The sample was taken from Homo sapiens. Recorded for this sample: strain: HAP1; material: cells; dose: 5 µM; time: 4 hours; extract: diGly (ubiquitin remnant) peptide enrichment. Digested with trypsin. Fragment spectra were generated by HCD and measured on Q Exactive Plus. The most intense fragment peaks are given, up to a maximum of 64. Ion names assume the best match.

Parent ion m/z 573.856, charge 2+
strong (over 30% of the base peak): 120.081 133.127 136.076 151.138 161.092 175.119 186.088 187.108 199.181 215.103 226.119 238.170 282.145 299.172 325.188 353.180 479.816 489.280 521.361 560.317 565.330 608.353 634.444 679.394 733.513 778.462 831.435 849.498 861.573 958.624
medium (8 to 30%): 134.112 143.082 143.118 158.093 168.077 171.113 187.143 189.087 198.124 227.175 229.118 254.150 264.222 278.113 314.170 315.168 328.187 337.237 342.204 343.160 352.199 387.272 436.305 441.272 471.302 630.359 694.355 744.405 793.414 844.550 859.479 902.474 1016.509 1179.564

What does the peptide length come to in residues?
It contains 11 residues.

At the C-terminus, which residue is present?
K, lysine.

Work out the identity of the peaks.
133.127 y1-18; 134.112 y1-17; 151.138 y1; 161.092 a2; 189.087 b2; 264.222 y2; 325.188 int(PQV); 471.302 y9-17^2; 479.816 y9^2; 521.361 y5; 634.444 y6; 733.513 y7; 844.550 y8-17; 861.573 y8; 958.624 y9

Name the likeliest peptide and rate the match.
TSPQVLGSILK[+4.0251]
Match confidence: high, 99%
Close rivals: -

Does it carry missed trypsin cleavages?
None were missed.

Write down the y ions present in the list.
y1, y2, y5, y6, y7, y8 and y9.

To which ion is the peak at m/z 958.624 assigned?
m/z 958.624 represents y9, namely the last 9 residues (PQVLGSILK), charge 1+.